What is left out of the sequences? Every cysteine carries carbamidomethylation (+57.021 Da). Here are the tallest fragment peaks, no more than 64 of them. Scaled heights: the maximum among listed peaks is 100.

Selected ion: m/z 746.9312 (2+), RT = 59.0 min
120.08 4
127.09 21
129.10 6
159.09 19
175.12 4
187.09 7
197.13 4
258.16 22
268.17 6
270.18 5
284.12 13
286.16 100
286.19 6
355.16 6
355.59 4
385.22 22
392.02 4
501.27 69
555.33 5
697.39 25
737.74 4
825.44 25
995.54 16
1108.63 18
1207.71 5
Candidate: VWVLGIGAPVPADAK
Probability: 99%
Other possibilities: none found
Mods: none
Formula: C71H113N17O18
Calculated mass: 1491.8449 Da
Precursor mass error: +1.9 ppm
Cleavages seen: 7 of 14
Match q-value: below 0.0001
Protein's organism: Caulobacter vibrioides
Peak annotations:
129.10 y1-H2O
159.09 immonium W
197.13 int PV
258.16 a2
268.17 int APV
284.12 int PAD
286.16 b2
355.16 int PADA
385.22 b3
501.27 y5
555.33 b5
697.39 y7
825.44 y9
995.54 y11
1108.63 y12

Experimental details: Species: Caulobacter vibrioides. Sample conditions: strain: NA1000 derivative; material: cells; extract: anti-FLAG co-immunoprecipitation after formaldehyde crosslinking. Digestion was done with trypsin. Tandem mass spectra were obtained on Q Exactive Plus by means of HCD fragmentation.